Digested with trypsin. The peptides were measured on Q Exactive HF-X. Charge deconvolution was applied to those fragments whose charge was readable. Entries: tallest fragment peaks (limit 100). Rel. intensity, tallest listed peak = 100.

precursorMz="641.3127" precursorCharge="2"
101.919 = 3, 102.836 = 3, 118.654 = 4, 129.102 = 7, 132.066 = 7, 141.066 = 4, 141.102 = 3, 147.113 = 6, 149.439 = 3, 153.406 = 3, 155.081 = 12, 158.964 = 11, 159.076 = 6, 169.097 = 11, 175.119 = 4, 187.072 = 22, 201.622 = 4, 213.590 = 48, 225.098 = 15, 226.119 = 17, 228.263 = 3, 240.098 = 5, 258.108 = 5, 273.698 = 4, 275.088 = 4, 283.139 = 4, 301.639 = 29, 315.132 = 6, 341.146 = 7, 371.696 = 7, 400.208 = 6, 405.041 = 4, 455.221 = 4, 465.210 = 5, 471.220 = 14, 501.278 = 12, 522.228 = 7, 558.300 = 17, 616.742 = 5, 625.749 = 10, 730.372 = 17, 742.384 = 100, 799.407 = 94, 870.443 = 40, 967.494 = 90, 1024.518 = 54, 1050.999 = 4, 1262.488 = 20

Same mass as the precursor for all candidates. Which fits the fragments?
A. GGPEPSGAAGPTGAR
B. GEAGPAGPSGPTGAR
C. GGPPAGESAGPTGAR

B, GEAGPAGPSGPTGAR.

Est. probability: 0.99
Annotated peaks:
| m/z | ion |
|---|---|
| 175.119 | y1 |
| 501.278 | y5 |
| 558.300 | y6 |
| 742.384 | y8 |
| 371.696 | y8²⁺ |
| 799.407 | y9 |
| 400.208 | y9²⁺ |
| 870.443 | y10 |
| 967.494 | y11 |
| 1024.518 | y12 |
| 187.072 | b2 |
| 258.108 | b3 |
| 315.132 | b4 |
| 240.098 | b3-H2O |
| 465.210 | b6-H2O |
| 522.228 | b7-H2O |
| 159.076 | a2 |
| 141.102 | internal PA-CO |
| 155.081 | internal GP |
| 169.097 | internal PA |
| 226.119 | internal AGP |
| 283.139 | internal GPAG |